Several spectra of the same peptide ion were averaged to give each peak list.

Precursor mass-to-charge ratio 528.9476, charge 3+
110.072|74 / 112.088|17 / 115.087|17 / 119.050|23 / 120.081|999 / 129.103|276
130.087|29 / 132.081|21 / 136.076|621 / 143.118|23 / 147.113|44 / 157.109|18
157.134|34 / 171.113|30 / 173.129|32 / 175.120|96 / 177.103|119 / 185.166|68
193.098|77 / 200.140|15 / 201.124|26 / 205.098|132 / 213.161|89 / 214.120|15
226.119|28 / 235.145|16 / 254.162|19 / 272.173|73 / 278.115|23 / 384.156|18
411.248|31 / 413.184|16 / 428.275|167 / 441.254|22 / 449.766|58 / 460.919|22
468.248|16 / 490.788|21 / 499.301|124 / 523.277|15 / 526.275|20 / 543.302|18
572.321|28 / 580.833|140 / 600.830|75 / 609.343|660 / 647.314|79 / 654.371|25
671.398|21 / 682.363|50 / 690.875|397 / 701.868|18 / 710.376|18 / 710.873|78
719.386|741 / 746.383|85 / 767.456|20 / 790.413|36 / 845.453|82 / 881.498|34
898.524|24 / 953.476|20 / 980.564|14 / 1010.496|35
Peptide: FGYGYVNLKDRPR (99%)
Calculated monoisotopic mass: 1583.8209 Da
Explained intensity: 79%
Protein match: NADH-quinone oxidoreductase subunit G (nuoG, P33602)
Protein positions: 268-280
Order taken from the database: N7-L8
Fragment annotation: 112.088 [imm(R-NH3)], 120.081 [imm(F)], 136.076 [imm(Y)], 157.109 [y1-H2O], 175.120 [y1], 177.103 [a2], 205.098 [b2], 214.120 [int(VN)], 254.162 [y2-H2O], 272.173 [y2], 278.115 [int(GYG)], 384.156 [int(YGY)], 411.248 [y3-NH3], 428.275 [y3], 441.254 [y7-NH3++], 449.766 [y7++], 460.919 [y11+++], 490.788 [y8-NH3++], 499.301 [y8++], 523.277 [p-NH3+++], 526.275 [y4-NH3], 543.302 [y4], 572.321 [y9-NH3++], 580.833 [y9++], 600.830 [y10-NH3++], 609.343 [y10++], 654.371 [y5-NH3], 671.398 [y5], 682.363 [y11-NH3++], 690.875 [y11++], 710.376 [y12-H2O++], 710.873 [y12-NH3++], 719.386 [y12++], 767.456 [y6-NH3], 881.498 [y7-NH3], 898.524 [y7], 980.564 [y8-NH3]

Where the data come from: The sample is from Escherichia coli. The peptide ions were fragmented by HCD.